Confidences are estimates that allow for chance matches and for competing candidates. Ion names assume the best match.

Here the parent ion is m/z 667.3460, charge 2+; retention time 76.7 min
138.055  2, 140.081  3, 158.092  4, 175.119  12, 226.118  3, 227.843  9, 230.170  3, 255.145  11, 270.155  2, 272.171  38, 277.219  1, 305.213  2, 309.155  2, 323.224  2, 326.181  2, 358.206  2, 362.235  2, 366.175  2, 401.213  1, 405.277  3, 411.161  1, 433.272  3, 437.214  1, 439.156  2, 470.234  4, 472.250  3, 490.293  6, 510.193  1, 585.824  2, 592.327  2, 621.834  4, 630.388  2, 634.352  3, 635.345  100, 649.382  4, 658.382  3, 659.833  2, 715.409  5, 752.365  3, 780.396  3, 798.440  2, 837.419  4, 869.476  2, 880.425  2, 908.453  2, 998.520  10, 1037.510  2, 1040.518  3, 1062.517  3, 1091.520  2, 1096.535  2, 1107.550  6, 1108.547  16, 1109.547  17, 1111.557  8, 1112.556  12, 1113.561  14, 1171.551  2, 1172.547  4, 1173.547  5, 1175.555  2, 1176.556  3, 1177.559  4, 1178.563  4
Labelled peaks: 158.09 y1-NH3+ | 175.12 y1+ | 226.12 internal AGP | 255.15 y2-NH3+ | 272.17 y2+ | 305.21 intact tag | 362.24 b1+ | 401.21 y3+ | 405.28 a2+ | 433.27 b2+ | 472.25 y4+ | 490.29 b3+ | 630.39 a5+ | 635.35 prec-CH4SO++ | 658.38 b5+ | 715.41 b6+ | 780.40 y8-CH4SO+ | 798.44 b7-CH4SO+ | 837.42 y9-CH4SO+ | 869.48 b8-CH4SO+ | 908.45 y10-CH4SO+ | 998.52 b9-CH4SO+ | 1062.52 b9+
Call: [TMTpro]-GAGPAGM[Oxidation]AEPR
Match probability: 0.99
Lower-ranked matches: -
Modified residues: a TMTpro tag on the N-terminus and oxidation on M7
Elemental formula: C49[13C]7H93N15[15N]2O18S
Monoisotopic mass: 1332.6781 Da
Share of listed intensity explained: 57%
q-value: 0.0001
Protein's organism: Homo sapiens
Residues whose order the peaks leave open: P4-A5

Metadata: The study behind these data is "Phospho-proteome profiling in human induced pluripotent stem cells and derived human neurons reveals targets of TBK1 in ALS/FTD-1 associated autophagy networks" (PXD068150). Biological source: Homo sapiens. Sample details: method: TMTpro 18-plex, Orbitrap HCD MS2. Digestion enzyme: trypsin. The experiment used HCD for fragmentation.